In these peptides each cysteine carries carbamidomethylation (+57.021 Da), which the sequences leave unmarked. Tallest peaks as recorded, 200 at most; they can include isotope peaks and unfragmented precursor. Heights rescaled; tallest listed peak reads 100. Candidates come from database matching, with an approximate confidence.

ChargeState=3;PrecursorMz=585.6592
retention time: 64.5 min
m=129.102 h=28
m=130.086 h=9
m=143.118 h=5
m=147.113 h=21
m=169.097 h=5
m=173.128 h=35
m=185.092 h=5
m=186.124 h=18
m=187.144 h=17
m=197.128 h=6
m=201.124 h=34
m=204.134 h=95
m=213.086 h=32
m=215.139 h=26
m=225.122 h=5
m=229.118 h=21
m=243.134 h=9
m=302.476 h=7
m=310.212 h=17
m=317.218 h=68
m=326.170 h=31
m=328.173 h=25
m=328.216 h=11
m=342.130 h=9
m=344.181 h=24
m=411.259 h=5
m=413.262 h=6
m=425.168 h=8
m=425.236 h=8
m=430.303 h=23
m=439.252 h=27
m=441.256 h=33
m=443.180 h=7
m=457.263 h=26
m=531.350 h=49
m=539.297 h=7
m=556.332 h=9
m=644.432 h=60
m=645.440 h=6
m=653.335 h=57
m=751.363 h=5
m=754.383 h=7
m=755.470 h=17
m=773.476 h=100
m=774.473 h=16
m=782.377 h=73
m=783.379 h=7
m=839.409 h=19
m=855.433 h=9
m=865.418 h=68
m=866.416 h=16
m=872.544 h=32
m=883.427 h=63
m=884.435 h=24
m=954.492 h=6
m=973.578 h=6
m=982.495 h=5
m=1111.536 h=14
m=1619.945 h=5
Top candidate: NGRIPDETVELTLIGK (99%)
Mods: none
Molecular formula: C76H131N21O26
Monoisotopic mass: 1753.9574 Da
Error: -0.9 ppm
Bond coverage: 12 of 15
Measured neutral mass: 1753.956 Da
Order not shown by the fragments: N1-R3, P5-D6
Labelled peaks: 773.476 -> y7; 204.134 -> y2; 782.377 -> b7; 865.418 -> b8-H2O; 317.218 -> y3; 883.427 -> b8; 644.432 -> y6; 653.335 -> b6; 531.350 -> y5; 173.128 -> int. TV-CO; 201.124 -> int. TV; 441.256 -> b4; 872.544 -> y8; 213.086 -> int. PD; 326.170 -> int. IPD; 129.102 -> y1-H2O; 457.263 -> int. ELTL; 215.139 -> int. LT; 328.173 -> b3; 344.181 -> int. ELT; 884.435 -> b8 isotope; 430.303 -> y4; 147.113 -> y1; 229.118 -> int. VE; 186.124 -> y2-H2O; 755.470 -> y7-H2O; 187.144 -> int. LT-CO; 866.416 -> b8-H2O isotope; 774.473 -> y7 isotope; 1111.536 -> b10; 243.134 -> int. EL; 342.130 -> int. PDE; 855.433 -> a8; 130.086 -> y1-NH3; 754.383 -> a7; 783.379 -> b7 isotope; 443.180 -> int. PDET; 645.440 -> y6 isotope; 413.262 -> a4; 197.128 -> int. LT-H2O; 225.122 -> int. EL-H2O; 982.495 -> b9; 185.092 -> int. PD-CO

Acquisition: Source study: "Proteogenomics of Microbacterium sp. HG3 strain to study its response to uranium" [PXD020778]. organism=Microbacterium sp. Sample details: strain: HG3. Protease for the digest: trypsin. The instrument was Q Exactive HF.